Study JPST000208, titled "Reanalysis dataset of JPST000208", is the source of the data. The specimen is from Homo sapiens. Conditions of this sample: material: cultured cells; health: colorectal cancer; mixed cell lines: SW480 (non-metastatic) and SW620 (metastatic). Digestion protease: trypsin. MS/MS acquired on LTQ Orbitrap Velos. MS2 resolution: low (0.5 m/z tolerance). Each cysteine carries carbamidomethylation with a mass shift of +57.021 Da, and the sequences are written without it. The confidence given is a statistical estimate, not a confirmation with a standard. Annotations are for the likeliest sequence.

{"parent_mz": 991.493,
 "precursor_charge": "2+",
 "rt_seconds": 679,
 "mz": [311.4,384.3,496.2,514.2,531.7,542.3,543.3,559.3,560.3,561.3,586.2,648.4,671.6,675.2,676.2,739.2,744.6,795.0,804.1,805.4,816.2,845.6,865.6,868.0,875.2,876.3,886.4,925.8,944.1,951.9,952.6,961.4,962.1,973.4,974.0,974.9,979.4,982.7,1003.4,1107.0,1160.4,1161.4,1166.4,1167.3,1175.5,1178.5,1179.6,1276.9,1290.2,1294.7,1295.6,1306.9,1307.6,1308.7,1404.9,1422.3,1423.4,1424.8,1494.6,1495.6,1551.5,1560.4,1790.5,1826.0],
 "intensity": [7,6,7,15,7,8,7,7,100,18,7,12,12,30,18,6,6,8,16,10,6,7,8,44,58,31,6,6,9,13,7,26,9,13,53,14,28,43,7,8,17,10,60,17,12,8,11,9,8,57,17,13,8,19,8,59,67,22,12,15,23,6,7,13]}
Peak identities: 560.3 is y(4), 675.2 is y(5), 804.1 is y(6), 875.2 is y(7), 1003.4 is y(8), 1166.4 is y(9), 1294.7 is y(10), 1423.4 is y(11), 1494.6 is y(12), 925.8 is y(15)(2+), 559.3 is b(5), 816.2 is b(7), 979.4 is b(8), 1178.5 is b(10), 1307.6 is b(11), 1422.3 is b(12), 1551.5 is b(13), 961.4 is b(8)-18, 1160.4 is b(10)-18, 1790.5 is b(15)-17, 982.7 is precursor-18(2+), 561.3 is y(4) isotope, 676.2 is y(5) isotope, 876.3 is y(7) isotope, 1167.3 is y(9) isotope, 1295.6 is y(10) isotope
Plausible peptides:
* MVQEAEKYKAEDEKQR (99%)
Chemical formula: C83H136N24O30S | Calculated monoisotopic mass: 1980.9575 Da | Share of listed intensity explained: 62% | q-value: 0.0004 | Protein: Heat shock cognate 71 kDa protein (HSPA8, P11142) | Protein positions: 518-533